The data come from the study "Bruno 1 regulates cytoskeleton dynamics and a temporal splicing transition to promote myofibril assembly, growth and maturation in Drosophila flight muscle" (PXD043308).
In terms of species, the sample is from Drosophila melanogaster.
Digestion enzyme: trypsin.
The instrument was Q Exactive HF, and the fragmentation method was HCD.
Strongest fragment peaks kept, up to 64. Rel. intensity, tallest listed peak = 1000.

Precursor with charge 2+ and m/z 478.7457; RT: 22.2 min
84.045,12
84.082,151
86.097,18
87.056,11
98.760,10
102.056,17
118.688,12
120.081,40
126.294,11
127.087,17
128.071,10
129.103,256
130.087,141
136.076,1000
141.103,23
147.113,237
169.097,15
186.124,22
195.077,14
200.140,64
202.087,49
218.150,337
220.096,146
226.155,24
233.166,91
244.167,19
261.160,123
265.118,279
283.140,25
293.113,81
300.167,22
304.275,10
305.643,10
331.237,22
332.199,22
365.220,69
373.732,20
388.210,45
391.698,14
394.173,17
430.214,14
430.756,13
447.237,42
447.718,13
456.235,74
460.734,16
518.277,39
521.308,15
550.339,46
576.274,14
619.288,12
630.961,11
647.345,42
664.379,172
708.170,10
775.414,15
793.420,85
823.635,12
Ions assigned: 84.045 imm E-H2O, 84.082 imm K-NH3, 87.056 imm N, 102.056 imm E, 120.081 imm F, 129.103 y1-H2O, 130.087 y1-NH3, 136.076 imm Y, 147.113 y1, 200.140 y2-H2O, 218.150 y2, 265.118 a2, 293.113 b2, 300.167 internal-NK[Carbamidomethyl], 365.220 y3, 388.210 y6-H2O++, 447.237 internal-NK[Carbamidomethyl]F, 518.277 internal-NK[Carbamidomethyl]FA, 550.339 y4, 664.379 y5, 775.414 y6-H2O, 793.420 y6
Best candidate: YENK[Carbamidomethyl]FAK (fairly confident, 90%)
Chemical formula: C44H65N11O13
Precursor error: +0.5 ppm
Explained intensity: 76%
Bonds covered: 6 of 6
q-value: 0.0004
Measured neutral mass: 955.477 Da